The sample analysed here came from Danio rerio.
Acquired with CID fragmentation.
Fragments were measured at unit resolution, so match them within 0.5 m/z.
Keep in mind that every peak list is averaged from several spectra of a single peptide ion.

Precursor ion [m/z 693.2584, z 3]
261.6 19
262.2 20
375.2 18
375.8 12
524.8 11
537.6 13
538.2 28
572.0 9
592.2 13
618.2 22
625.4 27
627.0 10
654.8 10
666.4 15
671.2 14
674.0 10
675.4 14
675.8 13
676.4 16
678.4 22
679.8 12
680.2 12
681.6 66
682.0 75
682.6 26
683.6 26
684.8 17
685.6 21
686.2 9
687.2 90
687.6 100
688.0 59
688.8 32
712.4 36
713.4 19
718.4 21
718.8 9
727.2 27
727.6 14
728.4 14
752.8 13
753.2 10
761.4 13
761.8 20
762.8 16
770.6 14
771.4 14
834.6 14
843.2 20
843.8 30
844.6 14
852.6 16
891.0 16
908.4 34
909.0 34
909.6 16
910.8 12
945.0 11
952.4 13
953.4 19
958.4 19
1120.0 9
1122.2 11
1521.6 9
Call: SYEC[+57.0215]M[+15.9949]SDC[+57.0215]ADMSSYLSR
Estimated probability: 0.98
Modifications: carbamidomethylation on C4, oxidation on M5 and carbamidomethylation on C8 | Theoretical neutral mass: 2076.7533 Da
Fragment annotation: 262.2 y2, 375.2 y3, 538.2 y4, 618.2 b10++, 625.4 y5, 687.2 b5, 687.6 prec-H2O+++, 712.4 y6, 713.4 y6 isotope, 718.4 b12-H2O++, 727.2 b12++, 843.2 y7 or b14-H2O++, 852.6 b14++, 909.0 b15++, 952.4 b16++, 958.4 y8